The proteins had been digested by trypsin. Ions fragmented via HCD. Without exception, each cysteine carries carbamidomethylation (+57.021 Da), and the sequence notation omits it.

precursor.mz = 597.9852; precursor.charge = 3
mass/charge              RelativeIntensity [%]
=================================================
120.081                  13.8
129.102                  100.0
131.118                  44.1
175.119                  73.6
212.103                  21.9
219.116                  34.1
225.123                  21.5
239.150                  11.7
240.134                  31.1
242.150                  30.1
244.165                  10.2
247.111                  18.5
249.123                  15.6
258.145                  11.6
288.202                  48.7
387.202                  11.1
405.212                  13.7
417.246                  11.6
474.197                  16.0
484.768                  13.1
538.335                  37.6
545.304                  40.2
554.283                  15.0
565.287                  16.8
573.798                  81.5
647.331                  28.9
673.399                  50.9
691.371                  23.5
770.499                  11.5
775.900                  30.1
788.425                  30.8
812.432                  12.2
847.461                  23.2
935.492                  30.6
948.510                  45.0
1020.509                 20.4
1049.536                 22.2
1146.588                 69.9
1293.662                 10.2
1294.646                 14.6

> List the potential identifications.
LQKEFPNFDKQELR
Match probability: 99%
Lower-ranked matches: none

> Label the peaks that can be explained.
imm. F at 120.081; y1 at 175.119; internal-PN at 212.103; b2-NH3 at 225.123; internal-KE-H2O at 240.134; b2 at 242.150; internal-KE at 258.145; y2 at 288.202; internal-KEF-H2O at 387.202; internal-KEF at 405.212; y3 at 417.246; internal-PNFD at 474.197; y4 at 545.304; y9-NH3++ at 565.287; y9++ at 573.798; y10++ at 647.331; y5 at 673.399; y12++ at 775.900; y6 at 788.425; y7 at 935.492; y8 at 1049.536; y9 at 1146.588; y10 at 1293.662

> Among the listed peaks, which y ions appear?
y1, y2, y3, y4, y5, y6, y7, y8, y9, y10 and y12.

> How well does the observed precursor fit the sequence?
We calculate m/z 597.9845, so the error is +1.2 ppm.